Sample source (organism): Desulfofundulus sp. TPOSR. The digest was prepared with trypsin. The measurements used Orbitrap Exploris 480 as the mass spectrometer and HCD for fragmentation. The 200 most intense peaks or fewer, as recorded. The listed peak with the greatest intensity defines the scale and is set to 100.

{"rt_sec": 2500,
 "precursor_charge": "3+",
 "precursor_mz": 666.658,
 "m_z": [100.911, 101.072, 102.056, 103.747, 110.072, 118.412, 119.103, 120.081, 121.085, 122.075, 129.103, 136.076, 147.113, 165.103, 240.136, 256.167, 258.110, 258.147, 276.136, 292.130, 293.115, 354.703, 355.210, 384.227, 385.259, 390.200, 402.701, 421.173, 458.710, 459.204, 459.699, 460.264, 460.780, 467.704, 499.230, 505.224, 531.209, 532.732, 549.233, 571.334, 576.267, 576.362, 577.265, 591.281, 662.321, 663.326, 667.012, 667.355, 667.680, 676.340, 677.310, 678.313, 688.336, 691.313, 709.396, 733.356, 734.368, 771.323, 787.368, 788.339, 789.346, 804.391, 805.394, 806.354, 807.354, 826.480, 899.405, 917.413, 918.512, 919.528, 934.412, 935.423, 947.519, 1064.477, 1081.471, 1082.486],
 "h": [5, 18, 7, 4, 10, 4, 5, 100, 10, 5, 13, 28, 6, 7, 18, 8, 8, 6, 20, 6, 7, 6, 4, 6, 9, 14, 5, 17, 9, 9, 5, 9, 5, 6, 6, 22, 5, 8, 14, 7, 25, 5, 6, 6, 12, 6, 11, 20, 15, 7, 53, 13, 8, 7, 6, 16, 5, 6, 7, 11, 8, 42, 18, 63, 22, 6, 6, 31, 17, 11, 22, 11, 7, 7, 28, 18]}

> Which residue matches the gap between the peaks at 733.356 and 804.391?
The distance between the peaks is 71.035, which fits the residue mass of alanine (A), 71.037.

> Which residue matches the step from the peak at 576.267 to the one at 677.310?
The distance between the peaks is 101.043, which fits the residue mass of threonine (T), 101.048.

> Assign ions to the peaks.
imm. F 120.081
y7 806.354
y6 677.310
b8 804.391
imm. Y 136.076
y9 1081.471
y5 576.267
y4 505.224
y7 iso1 807.354
y8 934.412
int(FQ) 276.136
b8 iso1 805.394
a2 101.072
b4 421.173
b7 733.356
b5 549.233
y3 390.200
y6 iso1 678.313
y1-H2O 129.103
b6 662.321
y7-H2O 788.339
y8 iso1 935.423
imm. F iso1 121.085
y8-H2O 2+ 458.710
y8-NH3 2+ 459.204
int(IAA) 256.167
int(EQ) 258.110
y9-NH3 2+ 532.732
y7-H2O iso1 789.346
b8-NH3 787.368
imm. E 102.056
int(YE) 293.115
b6 iso1 663.326
b3 292.130
int(QIAA) 384.227
y2-H2O 258.147
y1 147.113
y8 2+ 467.704
y5 iso1 577.265

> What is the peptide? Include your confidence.
AGYEQIAAIFQETADNEK [secure, 99%]